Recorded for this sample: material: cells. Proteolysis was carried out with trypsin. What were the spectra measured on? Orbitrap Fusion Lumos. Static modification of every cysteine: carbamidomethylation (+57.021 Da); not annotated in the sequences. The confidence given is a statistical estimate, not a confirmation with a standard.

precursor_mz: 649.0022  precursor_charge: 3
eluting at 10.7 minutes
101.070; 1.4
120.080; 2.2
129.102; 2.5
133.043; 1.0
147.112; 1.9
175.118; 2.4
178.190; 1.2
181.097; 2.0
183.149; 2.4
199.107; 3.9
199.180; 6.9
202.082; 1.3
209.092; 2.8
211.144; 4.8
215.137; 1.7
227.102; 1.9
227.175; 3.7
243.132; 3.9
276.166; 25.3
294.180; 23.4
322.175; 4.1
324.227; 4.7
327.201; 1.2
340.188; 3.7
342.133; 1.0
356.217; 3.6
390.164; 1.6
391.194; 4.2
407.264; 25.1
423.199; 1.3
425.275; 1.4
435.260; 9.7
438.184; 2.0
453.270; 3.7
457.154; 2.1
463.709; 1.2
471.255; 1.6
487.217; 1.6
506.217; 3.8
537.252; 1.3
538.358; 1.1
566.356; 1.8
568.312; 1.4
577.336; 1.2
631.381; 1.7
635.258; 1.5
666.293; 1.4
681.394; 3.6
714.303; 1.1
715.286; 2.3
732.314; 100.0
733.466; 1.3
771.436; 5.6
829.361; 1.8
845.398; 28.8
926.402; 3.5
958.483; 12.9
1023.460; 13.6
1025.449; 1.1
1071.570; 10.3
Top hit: IKDNPLIQPPYEVCMK (confidence 0.90)
Molecular formula: C87H141N21O25S2; Error: -0.1 ppm; Matched intensity: 11%; Bond coverage: 10 of 15; Order taken from the database: I1-N4, I7-Q8, C14-M15
Fragment matches: y1 147.112, y3 438.184, y4 537.252, y5 666.293, y6 829.361, y7 926.402, y7 2+ 463.709, y8 1023.460, b4 471.255, b5 568.312, b6 681.394, y1-H2O 129.102, b3-NH3 340.188, Imm-Q 101.070, Imm-C(cam) 133.043